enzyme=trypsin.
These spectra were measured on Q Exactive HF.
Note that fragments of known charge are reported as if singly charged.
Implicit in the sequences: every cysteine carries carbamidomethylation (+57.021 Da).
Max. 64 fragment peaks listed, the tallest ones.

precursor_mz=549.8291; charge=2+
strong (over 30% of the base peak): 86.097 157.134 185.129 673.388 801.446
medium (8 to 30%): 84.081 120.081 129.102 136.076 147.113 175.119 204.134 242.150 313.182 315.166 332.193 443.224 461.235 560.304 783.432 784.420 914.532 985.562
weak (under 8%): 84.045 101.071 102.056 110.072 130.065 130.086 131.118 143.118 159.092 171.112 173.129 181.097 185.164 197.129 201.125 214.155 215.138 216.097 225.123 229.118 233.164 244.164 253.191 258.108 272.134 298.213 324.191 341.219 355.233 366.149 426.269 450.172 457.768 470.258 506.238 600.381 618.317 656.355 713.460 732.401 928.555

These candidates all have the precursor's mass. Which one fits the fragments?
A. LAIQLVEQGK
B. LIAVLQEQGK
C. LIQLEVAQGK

Option A: LAIQLVEQGK. The matched b and y ions number 13 for A, 7 for B and 5 for C.

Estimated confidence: 0.99
Peaks accounted for:
imm. E-H2O 84.045
imm. K-NH3 84.081
imm. L/I 86.097
imm. Q 101.071
imm. E 102.056
y1-H2O 129.102
y1-NH3 130.086
y1 147.113
a2 157.134
b2 185.129
internal-VE-CO 201.125
y2 204.134
internal-IQ-CO 214.155
internal-VE 229.118
internal-IQ 242.150
internal-EQ 258.108
b3 298.213
y3-NH3 315.166
y3 332.193
internal-QLV 341.219
internal-IQL 355.233
b4 426.269
y4-H2O 443.224
y8^2 457.768
y4 461.235
internal-QLVE 470.258
y5 560.304
y6-NH3 656.355
y6 673.388
y7-H2O 783.432
y7-NH3 784.420
y7 801.446
y8 914.532
y9 985.562